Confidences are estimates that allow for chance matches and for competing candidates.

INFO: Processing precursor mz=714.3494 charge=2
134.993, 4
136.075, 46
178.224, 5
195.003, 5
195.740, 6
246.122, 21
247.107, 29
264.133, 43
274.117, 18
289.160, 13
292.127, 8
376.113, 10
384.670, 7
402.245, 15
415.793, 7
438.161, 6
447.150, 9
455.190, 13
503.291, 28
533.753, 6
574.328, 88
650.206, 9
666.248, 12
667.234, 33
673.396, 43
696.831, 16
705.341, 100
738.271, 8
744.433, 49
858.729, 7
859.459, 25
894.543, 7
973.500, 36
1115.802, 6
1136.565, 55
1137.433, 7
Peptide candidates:
- QYYNDAVATLNR (0.99)
Mods: none; Chemical formula: C62H94N18O21; Intensity explained: 80%; Bond coverage: 9 of 11; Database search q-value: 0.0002; Observed mass: 1426.684 Da; Order taken from the database: Q1-Y2, N11-R12
Interpreted peaks: 136.075 -> immonium Y | 264.133 -> a2 | 274.117 -> b2-H2O | 289.160 -> y2 | 292.127 -> b2 | 402.245 -> y3 | 438.161 -> b3-NH3 | 455.190 -> b3 | 503.291 -> y4 | 574.328 -> y5 | 666.248 -> b5-H2O | 667.234 -> b5-NH3 | 673.396 -> y6 | 705.341 -> precursor-H2O^2+ | 738.271 -> b6-NH3 | 744.433 -> y7 | 859.459 -> y8 | 973.500 -> y9 | 1136.565 -> y10

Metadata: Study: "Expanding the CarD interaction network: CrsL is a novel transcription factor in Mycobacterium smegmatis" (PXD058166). Organism(s): Mycolicibacterium smegmatis. Conditions of this sample: material: cells; genotype: wild type (untagged); time: stationary phase (24 h); medium: Middlebrook 7H9 with 0.2% glycerol and 0.05% Tween 80; extract: anti-FLAG immunoprecipitation eluate. The protease used was trypsin. Measured on Orbitrap Fusion Lumos (HCD).